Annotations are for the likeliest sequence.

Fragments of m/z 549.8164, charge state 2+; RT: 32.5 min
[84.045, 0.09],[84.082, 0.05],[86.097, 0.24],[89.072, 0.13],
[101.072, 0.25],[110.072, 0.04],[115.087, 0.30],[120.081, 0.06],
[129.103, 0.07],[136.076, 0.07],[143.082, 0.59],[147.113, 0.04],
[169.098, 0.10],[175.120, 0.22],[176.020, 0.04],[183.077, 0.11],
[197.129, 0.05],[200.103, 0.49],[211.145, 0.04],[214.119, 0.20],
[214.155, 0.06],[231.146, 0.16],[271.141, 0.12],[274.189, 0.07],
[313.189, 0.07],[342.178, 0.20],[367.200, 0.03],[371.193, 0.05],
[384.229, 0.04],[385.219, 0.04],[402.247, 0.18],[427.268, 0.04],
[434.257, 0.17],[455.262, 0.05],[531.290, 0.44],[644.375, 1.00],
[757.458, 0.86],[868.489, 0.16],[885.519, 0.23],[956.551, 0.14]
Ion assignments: 175.120 (y1 +R), 274.189 (y2 +V), 402.247 (y3 +Q), 531.290 (y4 +E), 644.375 (y5 +I), 757.458 (y6 +I), 885.519 (y7 +Q), 956.551 (y8 +A), 143.082 (b2 +AA), 214.119 (b3 +A), 342.178 (b4 +Q), 455.262 (b5 +I), 385.219 (y3-NH3), 868.489 (y7-NH3), 434.257 (y7-H2O²⁺), 115.087 (a2), 427.268 (a5), 200.103 (internal AQ), 271.141 (internal AAQ), 313.189 (internal AQI), 371.193 (internal IEQ), 84.045 (imm. E-H2O), 86.097 (imm. L/I), 101.072 (imm. Q)
Rank 1: AAAQIIEQVR 99%
Mods: none; Elemental formula: C47H83N15O15; Theoretical neutral mass: 1097.6193 Da; Observed mass: 1097.618 Da

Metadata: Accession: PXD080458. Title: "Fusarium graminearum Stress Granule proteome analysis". The sample comes from Fusarium graminearum. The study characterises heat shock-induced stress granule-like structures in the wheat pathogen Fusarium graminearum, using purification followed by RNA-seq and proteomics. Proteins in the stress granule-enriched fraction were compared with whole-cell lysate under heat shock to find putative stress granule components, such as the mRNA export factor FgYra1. Experimental condition: extract: stress granule-enriched fraction. Protein cleavage by trypsin. Data were collected on Q Exactive.